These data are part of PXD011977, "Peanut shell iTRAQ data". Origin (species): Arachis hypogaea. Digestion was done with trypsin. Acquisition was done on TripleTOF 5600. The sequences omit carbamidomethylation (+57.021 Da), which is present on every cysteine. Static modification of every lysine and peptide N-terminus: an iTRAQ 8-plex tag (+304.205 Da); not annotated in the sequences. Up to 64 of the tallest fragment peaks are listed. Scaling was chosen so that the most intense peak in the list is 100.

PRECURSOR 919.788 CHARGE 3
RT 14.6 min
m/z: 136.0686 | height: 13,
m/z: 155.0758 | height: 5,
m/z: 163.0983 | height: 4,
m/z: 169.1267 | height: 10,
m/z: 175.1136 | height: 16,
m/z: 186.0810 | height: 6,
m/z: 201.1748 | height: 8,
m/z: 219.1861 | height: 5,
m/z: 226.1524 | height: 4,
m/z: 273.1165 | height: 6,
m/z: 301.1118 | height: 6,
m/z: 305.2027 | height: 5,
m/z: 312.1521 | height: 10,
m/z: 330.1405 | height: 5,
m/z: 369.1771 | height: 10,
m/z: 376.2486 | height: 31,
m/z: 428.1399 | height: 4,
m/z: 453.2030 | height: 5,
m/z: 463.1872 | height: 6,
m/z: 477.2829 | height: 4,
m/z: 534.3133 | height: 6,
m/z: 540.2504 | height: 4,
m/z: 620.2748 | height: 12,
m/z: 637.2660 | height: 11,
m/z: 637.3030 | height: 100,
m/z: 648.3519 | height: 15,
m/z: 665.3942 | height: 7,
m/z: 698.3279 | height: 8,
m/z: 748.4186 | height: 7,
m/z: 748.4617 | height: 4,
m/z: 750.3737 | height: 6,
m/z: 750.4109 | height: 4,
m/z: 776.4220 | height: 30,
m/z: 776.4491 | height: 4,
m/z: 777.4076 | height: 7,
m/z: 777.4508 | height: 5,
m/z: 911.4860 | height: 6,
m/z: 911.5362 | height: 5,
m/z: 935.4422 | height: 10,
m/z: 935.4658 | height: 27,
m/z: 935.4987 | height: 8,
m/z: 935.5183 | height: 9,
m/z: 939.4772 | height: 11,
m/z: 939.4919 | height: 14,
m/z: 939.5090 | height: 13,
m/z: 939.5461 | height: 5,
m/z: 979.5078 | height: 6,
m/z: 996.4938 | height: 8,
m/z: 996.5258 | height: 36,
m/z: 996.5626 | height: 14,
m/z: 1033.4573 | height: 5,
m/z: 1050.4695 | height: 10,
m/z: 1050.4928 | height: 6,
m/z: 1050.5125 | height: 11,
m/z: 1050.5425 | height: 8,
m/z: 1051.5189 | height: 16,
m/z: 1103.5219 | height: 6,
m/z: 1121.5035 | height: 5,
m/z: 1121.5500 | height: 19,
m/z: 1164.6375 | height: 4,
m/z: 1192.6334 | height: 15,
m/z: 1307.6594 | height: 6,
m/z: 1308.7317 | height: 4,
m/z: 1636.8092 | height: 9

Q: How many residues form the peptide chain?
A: The peptide is 24 residues long.

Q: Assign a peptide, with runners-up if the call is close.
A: ATGNQYGPVDSGNAAN[Deamidated]GQIPSYDR
Assignment confidence: confident

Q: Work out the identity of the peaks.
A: y2-NH3 = 273.1165 | internal N[Deamidated]GQ = 301.1118 | internal SGNA = 330.1405 | internal GPVD = 369.1771 | b1 = 376.2486 | y3 = 453.2030 | b3 = 534.3133 | y4 = 540.2504 | y5-NH3 = 620.2748 | y5 = 637.3030 | b4 = 648.3519 | y6 = 750.3737 | b5 = 776.4220 | a6 = 911.4860 | y8 = 935.4658 | b6 = 939.4772 | b7 = 996.4938 | y9-NH3 = 1033.4573 | y9 = 1050.4928 | y10-H2O = 1103.5219 | y10 = 1121.5035 | a9 = 1164.6375 | b9 = 1192.6334 | b10 = 1307.6594 | b14 = 1636.8092

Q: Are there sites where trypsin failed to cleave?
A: No site was missed.

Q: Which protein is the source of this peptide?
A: YTH domain-containing protein (Ahy_A03g011861, A0A445DS24), residues 149 to 172 (shared; other genes: 1).

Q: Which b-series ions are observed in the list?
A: b1, b3, b4, b5, b6, b7, b9, b10 and b14.